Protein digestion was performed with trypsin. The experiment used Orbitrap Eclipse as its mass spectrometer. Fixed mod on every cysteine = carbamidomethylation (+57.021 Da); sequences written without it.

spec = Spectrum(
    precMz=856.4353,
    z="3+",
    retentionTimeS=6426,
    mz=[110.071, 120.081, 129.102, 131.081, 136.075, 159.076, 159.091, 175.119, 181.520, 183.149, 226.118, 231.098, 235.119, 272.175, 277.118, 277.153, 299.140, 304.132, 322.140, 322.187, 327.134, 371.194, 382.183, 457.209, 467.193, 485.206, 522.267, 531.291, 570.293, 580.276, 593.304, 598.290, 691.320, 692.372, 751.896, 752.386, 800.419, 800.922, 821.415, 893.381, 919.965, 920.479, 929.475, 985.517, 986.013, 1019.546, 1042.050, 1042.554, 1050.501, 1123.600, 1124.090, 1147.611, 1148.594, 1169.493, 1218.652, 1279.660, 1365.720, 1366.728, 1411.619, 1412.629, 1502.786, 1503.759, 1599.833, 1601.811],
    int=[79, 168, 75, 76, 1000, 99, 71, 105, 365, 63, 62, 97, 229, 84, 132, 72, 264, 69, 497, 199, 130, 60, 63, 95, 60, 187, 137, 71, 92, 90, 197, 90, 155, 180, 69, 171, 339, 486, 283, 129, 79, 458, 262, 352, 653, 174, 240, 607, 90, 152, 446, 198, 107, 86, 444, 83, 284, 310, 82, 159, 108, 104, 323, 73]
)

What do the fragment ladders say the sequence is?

For the precursor at m/z 856.4353 in charge state 3+, the neutral mass is 2566.284 Da.

y fragments, read from the C-terminus, starting with one water and one proton (19.018):
y1 175.119: +156.101 = R
y2 322.187: +147.068 = F
y4 522.267: +200.080 = possibly A + E
y5 593.304: +71.037 = A
y6 692.372: +99.068 = V
y7 821.415: +129.043 = E
y8 920.479: +99.064 = V
y9 1019.546: +99.067 = V
y10 1147.611: +128.065 = Q
y11 1218.652: +71.041 = A
y12 1365.720: +147.068 = F
y13 1502.786: +137.066 = H
y14 1599.833: +97.047 = P
Step from the final y ion to the whole peptide (MH+): 967.46 = a gap, not read here

b ladder (N-terminus first), start = proton (1.007):
b2 159.076: +158.069 = possibly A + S, or G + T
b3 322.140: +163.064 = Y
b4 485.206: +163.066 = Y
b5 598.290: +113.084 = L/I

The complement of y 1599.833 lies 370.18 from b 598.290: a gap, not read here

What the steps support is <158.069>YYL<370.18>PHFAQVVEVA<200.080>FR; they leave the rest open. Read L as L or I.

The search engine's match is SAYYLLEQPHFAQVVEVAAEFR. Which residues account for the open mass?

158.069 = SA (calculated 158.069)
370.18 = LEQ (calculated 370.185)
200.080 = AE (calculated 200.080)
Whole peptide: calculated 2566.286 Da, measured 2566.284.

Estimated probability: 0.99
Peak assignments:
175.119 y1
322.187 y2
226.118 y3++
522.267 y4
593.304 y5
692.372 y6
821.415 y7
920.479 y8
1019.546 y9
1147.611 y10
1218.652 y11
1365.720 y12
1502.786 y13
751.896 y13++
1599.833 y14
800.419 y14++
985.517 y17++
1042.050 y18++
1123.600 y19++
159.076 b2
322.140 b3
485.206 b4
598.290 b5
919.965 y16-H2O++
304.132 b3-H2O
467.193 b4-H2O
580.276 b5-H2O
929.475 b16-H2O++
131.081 a2
457.209 a4
570.293 a5
235.119 internal PH
277.118 internal EF
277.153 internal YL
299.140 internal YY-CO
327.134 internal YY
371.194 internal LEQ
110.071 imm(H)
120.081 imm(F)
136.075 imm(Y)
800.922 y14++ isotope
986.013 y17++ isotope
1366.728 y12 isotope